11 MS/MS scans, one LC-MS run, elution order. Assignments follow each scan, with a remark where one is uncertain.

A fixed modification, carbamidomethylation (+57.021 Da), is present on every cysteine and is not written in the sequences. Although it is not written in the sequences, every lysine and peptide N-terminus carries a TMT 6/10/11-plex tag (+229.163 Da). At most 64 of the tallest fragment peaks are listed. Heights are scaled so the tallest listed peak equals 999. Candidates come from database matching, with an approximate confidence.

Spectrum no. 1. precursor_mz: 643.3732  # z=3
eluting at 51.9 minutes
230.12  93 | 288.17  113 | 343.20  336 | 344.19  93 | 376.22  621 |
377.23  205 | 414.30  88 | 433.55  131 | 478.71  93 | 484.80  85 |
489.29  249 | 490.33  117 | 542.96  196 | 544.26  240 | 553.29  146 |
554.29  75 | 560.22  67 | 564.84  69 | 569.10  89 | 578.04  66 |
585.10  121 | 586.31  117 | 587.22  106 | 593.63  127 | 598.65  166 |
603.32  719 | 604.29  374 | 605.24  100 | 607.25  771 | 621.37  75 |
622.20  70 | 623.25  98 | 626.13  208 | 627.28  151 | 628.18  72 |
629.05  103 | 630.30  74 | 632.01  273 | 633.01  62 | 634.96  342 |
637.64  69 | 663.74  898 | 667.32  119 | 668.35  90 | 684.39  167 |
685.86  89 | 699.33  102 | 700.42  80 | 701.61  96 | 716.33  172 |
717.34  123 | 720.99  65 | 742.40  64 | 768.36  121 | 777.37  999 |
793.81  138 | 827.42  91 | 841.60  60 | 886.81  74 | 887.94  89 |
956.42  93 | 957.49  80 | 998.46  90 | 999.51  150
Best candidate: IPINCEQQINLK (99%)
Modifications: only the fixed ones | Precursor mass error: +0.6 ppm | Cleavages seen: 9 of 11 | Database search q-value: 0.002 | Measured neutral mass: 1927.098 Da | Residues the ladder does not order: P2-I3
Ions assigned:
376.22 → y1
489.29 → y2
603.32 → y3
716.33 → y4
343.20 → b1
553.29 → b3
667.32 → b4
827.42 → b5
956.42 → b6
478.71 → b6^2
607.25 → b8^2
663.74 → b9^2
777.37 → b11^2
637.64 → parent-H2O^3
377.23 → y1 isotope
604.29 → y3 isotope

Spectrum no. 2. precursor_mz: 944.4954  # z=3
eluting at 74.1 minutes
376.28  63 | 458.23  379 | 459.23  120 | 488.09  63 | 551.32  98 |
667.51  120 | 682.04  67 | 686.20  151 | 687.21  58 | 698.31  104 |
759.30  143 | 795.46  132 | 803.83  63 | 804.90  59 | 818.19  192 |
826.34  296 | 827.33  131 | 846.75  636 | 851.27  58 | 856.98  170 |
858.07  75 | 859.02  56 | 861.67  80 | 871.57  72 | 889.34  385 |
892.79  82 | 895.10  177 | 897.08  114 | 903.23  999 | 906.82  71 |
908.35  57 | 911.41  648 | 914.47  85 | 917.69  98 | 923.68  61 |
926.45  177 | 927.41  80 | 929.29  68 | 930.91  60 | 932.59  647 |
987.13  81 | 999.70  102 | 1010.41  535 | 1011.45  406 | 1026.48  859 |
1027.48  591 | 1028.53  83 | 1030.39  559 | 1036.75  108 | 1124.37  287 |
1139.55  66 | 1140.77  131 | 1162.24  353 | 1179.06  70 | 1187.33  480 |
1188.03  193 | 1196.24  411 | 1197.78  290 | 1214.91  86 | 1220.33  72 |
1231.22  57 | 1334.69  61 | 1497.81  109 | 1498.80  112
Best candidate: YSAFQLAPFQDHGLPAVSVDSPVR picked at isotope +1 (80%); alternatively none of these (20%)
Measured neutral mass: 2830.464 Da (M+1 peak)
Ions assigned:
458.23 → y4
759.30 → y7
929.29 → y9
1026.48 → y10
1139.55 → y11
667.51 → y13^2
1140.77 → y21^2
551.32 → b3
698.31 → b4
826.34 → b5
1010.41 → b7
1497.81 → b11
818.19 → b12^2
846.75 → b13^2
903.23 → b14^2
987.13 → b16^2
1036.75 → b17^2
1187.33 → b20^2
459.23 → y4 isotope
827.33 → b5 isotope
1011.45 → b7 isotope
1027.48 → y10 isotope
1498.80 → b11 isotope

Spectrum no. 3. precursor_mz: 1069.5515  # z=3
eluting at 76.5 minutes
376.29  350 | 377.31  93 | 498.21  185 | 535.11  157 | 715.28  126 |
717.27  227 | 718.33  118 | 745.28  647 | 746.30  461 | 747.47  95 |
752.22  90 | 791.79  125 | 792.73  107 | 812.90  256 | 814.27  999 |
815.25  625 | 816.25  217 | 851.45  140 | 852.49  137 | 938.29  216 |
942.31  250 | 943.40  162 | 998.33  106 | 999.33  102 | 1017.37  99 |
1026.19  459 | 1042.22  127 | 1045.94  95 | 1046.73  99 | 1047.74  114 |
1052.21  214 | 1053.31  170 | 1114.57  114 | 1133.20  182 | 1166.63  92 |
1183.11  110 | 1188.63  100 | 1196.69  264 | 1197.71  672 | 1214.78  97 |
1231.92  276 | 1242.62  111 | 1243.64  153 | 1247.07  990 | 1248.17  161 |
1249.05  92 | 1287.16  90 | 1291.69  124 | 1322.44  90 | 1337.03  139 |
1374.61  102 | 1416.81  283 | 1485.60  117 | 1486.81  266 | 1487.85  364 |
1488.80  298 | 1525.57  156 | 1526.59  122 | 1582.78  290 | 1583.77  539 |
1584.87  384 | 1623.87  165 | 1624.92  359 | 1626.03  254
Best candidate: no confident match
Measured neutral mass: 3205.633 Da

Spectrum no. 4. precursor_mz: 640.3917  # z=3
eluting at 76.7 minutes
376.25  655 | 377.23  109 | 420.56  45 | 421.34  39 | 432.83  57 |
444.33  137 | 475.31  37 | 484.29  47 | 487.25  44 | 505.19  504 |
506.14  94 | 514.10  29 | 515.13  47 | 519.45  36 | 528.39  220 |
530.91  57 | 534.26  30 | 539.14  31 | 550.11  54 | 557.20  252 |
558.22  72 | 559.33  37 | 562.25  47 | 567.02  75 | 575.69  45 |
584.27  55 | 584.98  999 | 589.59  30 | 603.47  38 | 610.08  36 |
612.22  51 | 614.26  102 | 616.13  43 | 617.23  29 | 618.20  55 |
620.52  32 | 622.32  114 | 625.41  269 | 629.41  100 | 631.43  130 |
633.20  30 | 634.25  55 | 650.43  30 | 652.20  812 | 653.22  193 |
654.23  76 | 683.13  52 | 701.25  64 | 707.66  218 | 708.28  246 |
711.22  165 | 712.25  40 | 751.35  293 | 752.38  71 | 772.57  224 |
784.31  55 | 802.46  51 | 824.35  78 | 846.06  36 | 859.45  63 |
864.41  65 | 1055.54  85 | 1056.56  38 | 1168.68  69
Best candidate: TILGSTGPVLVFEK (99%)
Modifications: only the fixed ones | Precursor mass error: -0.6 ppm | Cleavages seen: 11 of 13 | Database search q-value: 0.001 | Measured neutral mass: 1918.153 Da | Residues the ladder does not order: T1-I2, P8-V9
Ions assigned:
376.25 → y1
505.19 → y2
652.20 → y3
751.35 → y4
864.41 → y5
530.91 → y7^2
444.33 → b2
557.20 → b3
614.26 → b4
701.25 → b5
802.46 → b6
859.45 → b7
1055.54 → b9
528.39 → b9^2
1168.68 → b10
584.98 → b10^2
708.28 → b12^2
772.57 → b13^2
487.25 → y2-H2O
625.41 → b11-H2O^2
377.23 → y1 isotope
506.14 → y2 isotope
558.22 → b3 isotope
752.38 → y4 isotope
1056.56 → b9 isotope

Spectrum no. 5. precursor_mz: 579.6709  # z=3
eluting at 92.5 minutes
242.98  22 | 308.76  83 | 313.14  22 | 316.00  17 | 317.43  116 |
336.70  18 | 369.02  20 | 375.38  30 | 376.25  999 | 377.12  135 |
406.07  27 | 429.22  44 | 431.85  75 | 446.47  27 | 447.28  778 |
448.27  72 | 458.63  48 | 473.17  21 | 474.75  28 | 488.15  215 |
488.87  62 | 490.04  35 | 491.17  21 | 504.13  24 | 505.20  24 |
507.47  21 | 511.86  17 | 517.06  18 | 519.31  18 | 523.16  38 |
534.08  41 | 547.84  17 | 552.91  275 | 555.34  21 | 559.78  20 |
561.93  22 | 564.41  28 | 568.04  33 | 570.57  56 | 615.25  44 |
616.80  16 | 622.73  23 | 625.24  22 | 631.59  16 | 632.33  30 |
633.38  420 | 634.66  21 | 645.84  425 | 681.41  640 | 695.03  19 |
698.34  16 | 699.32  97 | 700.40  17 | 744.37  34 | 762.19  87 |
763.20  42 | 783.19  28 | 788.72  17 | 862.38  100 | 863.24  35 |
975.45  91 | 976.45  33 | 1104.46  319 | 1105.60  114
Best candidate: NILEYLEWAK (99%)
Modifications: only the fixed ones | Precursor mass error: -0.3 ppm | Cleavages seen: 6 of 9 | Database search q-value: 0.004 | Measured neutral mass: 1735.991 Da | Residues the ladder does not order: N1-E4
Ions assigned:
376.25 → y1
447.28 → y2
633.38 → y3
317.43 → y3^2
762.19 → y4
699.32 → b4
862.38 → b5
431.85 → b5^2
975.45 → b6
488.15 → b6^2
1104.46 → b7
552.91 → b7^2
645.84 → b8^2
681.41 → b9^2
615.25 → y3-H2O
744.37 → y4-H2O
377.12 → y1 isotope
448.27 → y2 isotope
700.40 → b4 isotope
763.20 → y4 isotope
863.24 → b5 isotope
976.45 → b6 isotope
1105.60 → b7 isotope

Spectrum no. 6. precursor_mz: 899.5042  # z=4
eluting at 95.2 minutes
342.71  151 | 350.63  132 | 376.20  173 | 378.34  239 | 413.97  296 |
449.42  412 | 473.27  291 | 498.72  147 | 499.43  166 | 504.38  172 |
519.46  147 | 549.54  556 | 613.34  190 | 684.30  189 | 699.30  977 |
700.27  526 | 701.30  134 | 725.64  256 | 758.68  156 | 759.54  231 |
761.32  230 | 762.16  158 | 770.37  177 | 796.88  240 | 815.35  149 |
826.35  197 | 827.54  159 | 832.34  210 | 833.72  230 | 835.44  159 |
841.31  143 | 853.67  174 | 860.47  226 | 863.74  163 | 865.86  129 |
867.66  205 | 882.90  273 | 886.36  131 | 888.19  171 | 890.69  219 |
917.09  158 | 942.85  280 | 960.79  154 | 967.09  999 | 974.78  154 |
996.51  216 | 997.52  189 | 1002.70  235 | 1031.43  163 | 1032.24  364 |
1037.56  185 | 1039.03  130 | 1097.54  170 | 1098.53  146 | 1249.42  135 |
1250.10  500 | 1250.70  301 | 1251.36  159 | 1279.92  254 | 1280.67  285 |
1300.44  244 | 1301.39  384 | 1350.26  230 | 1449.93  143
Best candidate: AVAAAAAAAVTPAAIAAATTTLAQEEPVAAPEPK with a sodium ion in place of a proton (+21.982 Da) (unlocalised) (90%)
Measured neutral mass: 3593.988 Da
Ions assigned:
376.20 → y1
473.27 → y2
699.30 → y4
770.37 → y5
841.31 → y6
1037.56 → y8
519.46 → y8^2
967.09 → y16^2
1002.70 → y17^2
1250.10 → y23^2
1300.44 → y24^2
613.34 → b5
684.30 → b6
826.35 → b8
449.42 → b9^2
996.51 → b10
1097.54 → b11
549.54 → b11^2
1449.93 → b15
796.88 → b17^2
832.34 → b18^2
882.90 → b19^2
1279.92 → b26^2
974.78 → b21-H2O^2
700.27 → y4 isotope
1098.53 → b11 isotope

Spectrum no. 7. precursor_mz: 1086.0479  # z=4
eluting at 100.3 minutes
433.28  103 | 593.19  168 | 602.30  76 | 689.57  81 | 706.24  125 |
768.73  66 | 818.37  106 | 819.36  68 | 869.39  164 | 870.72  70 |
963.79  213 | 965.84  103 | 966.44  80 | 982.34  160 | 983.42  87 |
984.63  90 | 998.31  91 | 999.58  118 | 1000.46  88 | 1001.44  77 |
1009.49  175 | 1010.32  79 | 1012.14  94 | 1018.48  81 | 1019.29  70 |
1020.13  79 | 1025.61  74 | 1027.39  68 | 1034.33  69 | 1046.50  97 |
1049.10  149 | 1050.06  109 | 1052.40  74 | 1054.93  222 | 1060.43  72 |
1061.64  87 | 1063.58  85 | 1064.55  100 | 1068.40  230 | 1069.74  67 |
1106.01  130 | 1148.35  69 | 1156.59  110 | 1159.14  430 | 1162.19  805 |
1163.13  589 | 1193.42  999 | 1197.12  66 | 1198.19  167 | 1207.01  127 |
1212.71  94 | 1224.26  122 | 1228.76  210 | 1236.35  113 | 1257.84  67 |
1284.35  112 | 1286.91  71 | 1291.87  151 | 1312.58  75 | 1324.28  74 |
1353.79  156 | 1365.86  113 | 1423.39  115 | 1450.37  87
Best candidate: NMQEPIALHEMDTSNGVLLPFYDPDTSIIYLCGK picked at isotope +1 (85%); alternatively none of these (15%)
Modifications: only the fixed ones | Cleavages seen: 13 of 33 | Measured neutral mass: 4340.162 Da (M+1 peak) | Residues the ladder does not order: N1-S14, N15-G16, P20-F21, P24-I28, G33-K34
Ions assigned:
433.28 → y2
593.19 → y3
706.24 → y4
869.39 → y5
982.34 → y6
1009.49 → y15^2
1257.84 → y20^2
999.58 → b16^2
1049.10 → b17^2
1106.01 → b18^2
1162.19 → b19^2
1284.35 → b21^2
1365.86 → b22^2
1423.39 → b23^2
983.42 → y6 isotope

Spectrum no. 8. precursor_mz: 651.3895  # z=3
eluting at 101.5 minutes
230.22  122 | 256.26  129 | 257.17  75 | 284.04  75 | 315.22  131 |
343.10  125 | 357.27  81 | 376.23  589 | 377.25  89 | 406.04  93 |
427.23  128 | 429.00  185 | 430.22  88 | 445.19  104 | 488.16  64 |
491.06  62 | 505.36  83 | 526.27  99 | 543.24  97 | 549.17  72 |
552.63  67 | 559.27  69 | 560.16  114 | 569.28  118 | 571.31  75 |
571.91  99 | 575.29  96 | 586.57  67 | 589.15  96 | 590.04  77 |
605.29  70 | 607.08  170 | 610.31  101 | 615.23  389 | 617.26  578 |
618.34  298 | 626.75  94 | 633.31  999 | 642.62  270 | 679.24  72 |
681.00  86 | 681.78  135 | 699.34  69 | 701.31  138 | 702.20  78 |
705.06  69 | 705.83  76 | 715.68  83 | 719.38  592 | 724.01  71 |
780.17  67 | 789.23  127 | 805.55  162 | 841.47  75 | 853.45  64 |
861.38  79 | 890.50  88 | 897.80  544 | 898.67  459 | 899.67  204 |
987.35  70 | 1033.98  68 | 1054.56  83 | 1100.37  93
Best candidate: ISLPVILMDETLK + a sodium ion in place of a proton (+21.982 Da) (site open) (90%)
Measured neutral mass: 1951.147 Da
Ions assigned:
376.23 → y1
719.38 → y4
987.35 → y6
1100.37 → y7
805.55 → y12^2
343.10 → b1
543.24 → b3
427.23 → b6^2
617.26 → b9^2
681.78 → b10^2
789.23 → b12^2
701.31 → y4-H2O
315.22 → a1
377.25 → y1 isotope
702.20 → y4-H2O isotope

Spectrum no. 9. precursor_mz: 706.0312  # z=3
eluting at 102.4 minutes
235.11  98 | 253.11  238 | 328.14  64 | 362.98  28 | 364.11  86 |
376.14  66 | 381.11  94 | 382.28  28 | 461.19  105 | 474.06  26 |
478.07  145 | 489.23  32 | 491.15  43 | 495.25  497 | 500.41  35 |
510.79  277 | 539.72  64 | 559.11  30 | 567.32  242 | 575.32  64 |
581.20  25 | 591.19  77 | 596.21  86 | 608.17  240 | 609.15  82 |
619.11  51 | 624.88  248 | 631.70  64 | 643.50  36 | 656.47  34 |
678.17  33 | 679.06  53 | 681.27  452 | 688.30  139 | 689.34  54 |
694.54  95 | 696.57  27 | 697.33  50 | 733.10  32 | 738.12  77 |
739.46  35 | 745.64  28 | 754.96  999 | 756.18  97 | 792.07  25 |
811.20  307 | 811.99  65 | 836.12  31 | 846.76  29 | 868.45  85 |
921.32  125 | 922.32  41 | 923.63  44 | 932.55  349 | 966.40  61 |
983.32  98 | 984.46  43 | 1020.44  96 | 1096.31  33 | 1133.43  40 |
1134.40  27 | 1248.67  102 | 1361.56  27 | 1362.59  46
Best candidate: MASCLEVLDLFLNQPH (99%)
Modifications: only the fixed ones | Precursor mass error: +1.0 ppm | Cleavages seen: 10 of 15 | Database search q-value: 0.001 | Measured neutral mass: 2115.072 Da | Residues the ladder does not order: M1-C4, L5-E6, P15-H16
Ions assigned:
253.11 → y2
381.11 → y3
495.25 → y4
608.17 → y5
983.32 → y8
679.06 → b4
921.32 → b6
461.19 → b6^2
1020.44 → b7
510.79 → b7^2
1133.43 → b8
567.32 → b8^2
1248.67 → b9
624.88 → b9^2
1361.56 → b10
681.27 → b10^2
754.96 → b11^2
811.20 → b12^2
932.55 → b14^2
235.11 → y2-H2O
364.11 → y3-NH3
478.07 → y4-NH3
591.19 → y5-NH3
966.40 → y8-NH3
491.15 → a3
868.45 → y7 or b13^2
382.28 → y3 isotope
609.15 → y5 isotope
922.32 → b6 isotope
984.46 → y8 isotope
1134.40 → b8 isotope

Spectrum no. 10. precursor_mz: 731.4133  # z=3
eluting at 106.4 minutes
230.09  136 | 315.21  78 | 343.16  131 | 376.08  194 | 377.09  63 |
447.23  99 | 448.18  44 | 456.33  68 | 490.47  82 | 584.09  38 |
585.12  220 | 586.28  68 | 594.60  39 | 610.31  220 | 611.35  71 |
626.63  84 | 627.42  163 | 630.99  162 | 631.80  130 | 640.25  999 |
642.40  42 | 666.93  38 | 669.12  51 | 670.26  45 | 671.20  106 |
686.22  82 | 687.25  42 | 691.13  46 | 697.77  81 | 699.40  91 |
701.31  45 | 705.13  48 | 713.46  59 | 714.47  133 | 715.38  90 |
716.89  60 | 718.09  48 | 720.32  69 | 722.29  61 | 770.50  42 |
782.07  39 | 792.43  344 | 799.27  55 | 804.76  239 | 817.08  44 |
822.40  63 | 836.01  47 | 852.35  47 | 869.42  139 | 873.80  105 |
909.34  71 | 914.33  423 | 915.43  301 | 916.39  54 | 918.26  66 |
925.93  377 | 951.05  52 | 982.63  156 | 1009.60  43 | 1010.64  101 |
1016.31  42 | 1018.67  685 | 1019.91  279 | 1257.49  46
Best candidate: LLETIDQLYLEYAK plus a sodium ion in place of a proton (+21.982 Da), site not determined (90%)
Measured neutral mass: 2191.218 Da
Ions assigned:
376.08 → y1
447.23 → y2
610.31 → y3
640.25 → y8^2
697.77 → y9^2
804.76 → y11^2
869.42 → y12^2
925.93 → y13^2
343.16 → b1
456.33 → b2
585.12 → b3
686.22 → b4
799.27 → b5
914.33 → b6
873.80 → b12^2
630.99 → y8-H2O^2
315.21 → a1
377.09 → y1 isotope
586.28 → b3 isotope
611.35 → y3 isotope
687.25 → b4 isotope
915.43 → b6 isotope

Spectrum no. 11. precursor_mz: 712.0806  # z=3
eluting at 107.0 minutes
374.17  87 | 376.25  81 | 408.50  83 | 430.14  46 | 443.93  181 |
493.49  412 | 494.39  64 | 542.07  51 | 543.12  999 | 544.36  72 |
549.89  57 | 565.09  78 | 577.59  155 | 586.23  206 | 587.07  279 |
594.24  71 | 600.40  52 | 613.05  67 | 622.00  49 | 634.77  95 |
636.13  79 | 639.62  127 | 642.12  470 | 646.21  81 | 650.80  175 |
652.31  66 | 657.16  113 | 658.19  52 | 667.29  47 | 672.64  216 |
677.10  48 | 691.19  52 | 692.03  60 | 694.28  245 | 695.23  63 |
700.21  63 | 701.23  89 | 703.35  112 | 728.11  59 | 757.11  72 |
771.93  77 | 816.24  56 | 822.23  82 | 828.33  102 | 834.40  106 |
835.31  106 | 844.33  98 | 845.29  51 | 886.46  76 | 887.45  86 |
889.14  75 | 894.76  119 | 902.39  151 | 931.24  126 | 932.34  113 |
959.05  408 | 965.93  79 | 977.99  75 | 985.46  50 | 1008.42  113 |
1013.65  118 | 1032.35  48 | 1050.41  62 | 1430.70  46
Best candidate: LVPLYAVVSEEPIYIVT (90%)
Modifications: only the fixed ones | Precursor mass error: +1.1 ppm | Cleavages seen: 10 of 16 | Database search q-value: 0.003 | Measured neutral mass: 2133.220 Da | Residues the ladder does not order: L1-L4, E11-Y14
Ions assigned:
834.40 → y7
1050.41 → y9
652.31 → b4
408.50 → b5^2
886.46 → b6
443.93 → b6^2
985.46 → b7
493.49 → b7^2
543.12 → b8^2
586.23 → b9^2
650.80 → b10^2
902.39 → b14^2
959.05 → b15^2
1008.42 → b16^2
577.59 → b9-H2O^2
642.12 → b10-H2O^2

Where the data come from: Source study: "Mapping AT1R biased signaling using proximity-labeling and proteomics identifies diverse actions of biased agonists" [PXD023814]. The sample material stems from Homo sapiens. The study maps proteins near the angiotensin II type 1 receptor (AT1R) after stimulation with six ligands of different bias (full agonist, partial agonist, G protein-biased and beta-arrestin-biased agonists) at 90 s, 10 min and 60 min, using APEX peroxidase proximity labeling in receptor-overexpressing cells. Biotinylated proteins were enriched and quantified by multiplexed TMT proteomics, with four independent experiments per time point. The proteins had been digested by trypsin. Peptide fragmentation: CID. Expect fragment mass errors of up to 0.5 m/z.